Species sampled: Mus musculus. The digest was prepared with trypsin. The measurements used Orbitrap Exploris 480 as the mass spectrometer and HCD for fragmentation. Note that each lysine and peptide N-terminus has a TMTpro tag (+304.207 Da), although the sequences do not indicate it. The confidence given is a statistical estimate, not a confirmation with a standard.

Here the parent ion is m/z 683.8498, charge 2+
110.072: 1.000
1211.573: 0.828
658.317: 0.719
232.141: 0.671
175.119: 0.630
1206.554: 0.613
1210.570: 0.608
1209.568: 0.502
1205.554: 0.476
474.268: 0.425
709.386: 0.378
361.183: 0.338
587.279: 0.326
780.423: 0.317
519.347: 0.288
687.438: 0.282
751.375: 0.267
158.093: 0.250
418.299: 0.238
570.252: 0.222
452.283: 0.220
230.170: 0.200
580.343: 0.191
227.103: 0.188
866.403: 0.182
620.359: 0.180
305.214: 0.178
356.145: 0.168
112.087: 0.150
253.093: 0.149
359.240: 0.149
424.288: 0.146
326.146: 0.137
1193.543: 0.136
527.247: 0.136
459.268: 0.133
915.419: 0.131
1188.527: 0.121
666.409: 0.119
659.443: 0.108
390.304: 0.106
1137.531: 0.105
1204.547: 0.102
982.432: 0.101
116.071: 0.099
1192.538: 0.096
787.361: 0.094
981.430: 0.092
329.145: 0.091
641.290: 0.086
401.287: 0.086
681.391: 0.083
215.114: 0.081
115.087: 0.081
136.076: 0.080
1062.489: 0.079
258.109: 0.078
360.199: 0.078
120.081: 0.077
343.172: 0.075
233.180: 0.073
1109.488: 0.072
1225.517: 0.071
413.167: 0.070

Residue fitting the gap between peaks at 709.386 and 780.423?
Gap 71.037: alanine (A), residue mass 71.037.

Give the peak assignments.
y6 (658.317), y2 (232.141), y1 (175.119), b3 (709.386), y3 (361.183), y5 (587.279), b4 (780.423), y1-NH3 (158.093), y5-NH3 (570.252), b1 (452.283), b2 (580.343), tag ion (305.214), int(PEE) (356.145), Imm-R-NH3 (112.087), a1 (424.288), y8 (915.419), y7 (787.361), int(QEA) (329.145), y6-NH3 (641.290), a3 (681.391), y2-NH3 (215.114), Imm-F (120.081), y3-H2O (343.172), int(PEEG) (413.167)

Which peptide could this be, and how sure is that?
FQEAPEEGR [secure, 99%]

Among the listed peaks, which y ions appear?
y1, y2, y3, y5, y6, y7 and y8.

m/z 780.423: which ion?
The ion b4 gives the peak at m/z 780.423; it corresponds to the first 4 residues (FQEA), charge 1+.